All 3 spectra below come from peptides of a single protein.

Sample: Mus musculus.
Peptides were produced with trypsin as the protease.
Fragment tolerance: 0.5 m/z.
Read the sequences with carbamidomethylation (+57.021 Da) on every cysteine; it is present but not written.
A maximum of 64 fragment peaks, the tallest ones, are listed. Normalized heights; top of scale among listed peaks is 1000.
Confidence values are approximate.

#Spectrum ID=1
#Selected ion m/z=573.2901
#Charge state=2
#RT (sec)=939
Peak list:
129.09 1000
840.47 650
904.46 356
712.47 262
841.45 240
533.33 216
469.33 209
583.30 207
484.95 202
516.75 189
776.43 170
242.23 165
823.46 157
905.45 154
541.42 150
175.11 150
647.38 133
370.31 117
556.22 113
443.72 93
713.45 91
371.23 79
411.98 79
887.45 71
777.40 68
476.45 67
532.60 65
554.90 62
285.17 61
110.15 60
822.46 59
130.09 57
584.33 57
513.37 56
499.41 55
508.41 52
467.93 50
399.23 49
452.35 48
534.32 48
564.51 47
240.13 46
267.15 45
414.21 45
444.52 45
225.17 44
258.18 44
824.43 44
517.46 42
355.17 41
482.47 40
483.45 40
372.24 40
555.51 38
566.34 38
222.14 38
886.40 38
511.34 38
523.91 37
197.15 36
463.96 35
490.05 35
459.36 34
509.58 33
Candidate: LKQENPNM[Oxidation]R
Est. probability: 99%
Annotation:
y_1	175.11
b_2-NH3	225.17
b_2	242.23
y_4++	267.15
b_3	370.31
y_7-H2O++	443.72
b_4	499.41
y_8++	516.75
y_4	533.33
y_4 isotope	534.32
y_5	647.38
y_6	776.43
y_6 isotope	777.40
y_7-H2O	886.40
y_7-NH3	887.45
y_7	904.46
y_7 isotope	905.45

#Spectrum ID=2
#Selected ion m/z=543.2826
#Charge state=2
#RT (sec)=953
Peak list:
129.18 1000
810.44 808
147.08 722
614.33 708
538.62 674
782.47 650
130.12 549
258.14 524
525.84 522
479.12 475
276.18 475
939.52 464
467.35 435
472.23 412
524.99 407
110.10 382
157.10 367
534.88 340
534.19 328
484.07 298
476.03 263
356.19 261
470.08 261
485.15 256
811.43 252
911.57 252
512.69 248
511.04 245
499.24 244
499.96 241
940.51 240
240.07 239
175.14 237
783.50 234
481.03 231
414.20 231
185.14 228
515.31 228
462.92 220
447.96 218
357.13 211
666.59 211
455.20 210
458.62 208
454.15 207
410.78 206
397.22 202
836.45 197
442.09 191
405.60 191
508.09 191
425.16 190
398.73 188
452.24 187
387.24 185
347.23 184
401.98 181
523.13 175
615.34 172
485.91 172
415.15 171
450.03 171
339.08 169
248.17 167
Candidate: EQRAEPVEK
Est. probability: 99%
Annotation:
y_1-H2O	129.18
y_1	147.08
b_2-H2O	240.07
b_2	258.14
y_2	276.18
b_3-NH3	397.22
b_3	414.20
y_4	472.23
y_8++	479.12
p-H2O++	534.19
b_5	614.33
b_5 isotope	615.34
b_7	810.44
b_8	939.52
b_8 isotope	940.51

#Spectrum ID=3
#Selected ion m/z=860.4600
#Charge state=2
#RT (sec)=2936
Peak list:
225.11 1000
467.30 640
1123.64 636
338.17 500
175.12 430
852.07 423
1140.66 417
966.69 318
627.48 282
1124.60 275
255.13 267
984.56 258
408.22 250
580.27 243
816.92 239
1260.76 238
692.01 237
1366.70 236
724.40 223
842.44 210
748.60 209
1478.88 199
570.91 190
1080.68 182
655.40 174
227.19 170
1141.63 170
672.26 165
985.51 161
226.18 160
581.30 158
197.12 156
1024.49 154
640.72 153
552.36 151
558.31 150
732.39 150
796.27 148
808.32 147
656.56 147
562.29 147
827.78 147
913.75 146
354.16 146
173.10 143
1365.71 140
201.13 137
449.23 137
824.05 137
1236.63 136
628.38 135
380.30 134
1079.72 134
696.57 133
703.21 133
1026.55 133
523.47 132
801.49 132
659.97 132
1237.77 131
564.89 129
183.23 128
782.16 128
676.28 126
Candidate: SHLELPLEENLNRR
Est. probability: 99%
Annotation:
y_1	175.12
a_2	197.12
b_2	225.11
b_3	338.17
b_4-H2O	449.23
b_4	467.30
a_5	552.36
y_4	558.31
b_5-H2O	562.29
y_9++	570.91
b_5	580.27
y_10++	627.48
y_5-NH3	655.40
y_5	672.26
y_11++	692.01
y_12++	748.60
y_6	801.49
y_13++	816.92
y_8-NH3	1026.55
y_9-NH3	1123.64
y_9-NH3 isotope	1124.60
y_9	1140.66
y_9 isotope	1141.63
y_10-NH3	1236.63
y_10-NH3 isotope	1237.77
y_11-NH3	1365.71

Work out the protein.
Coiled-coil domain-containing protein 124 (Ccdc124, Q9D8X2).

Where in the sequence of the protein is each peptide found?
EQRAEPVEK (106-114), SHLELPLEENLNRR (117-130), LKQENPNMR (178-186).

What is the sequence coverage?
15% of the sequence (32 out of 217 residues).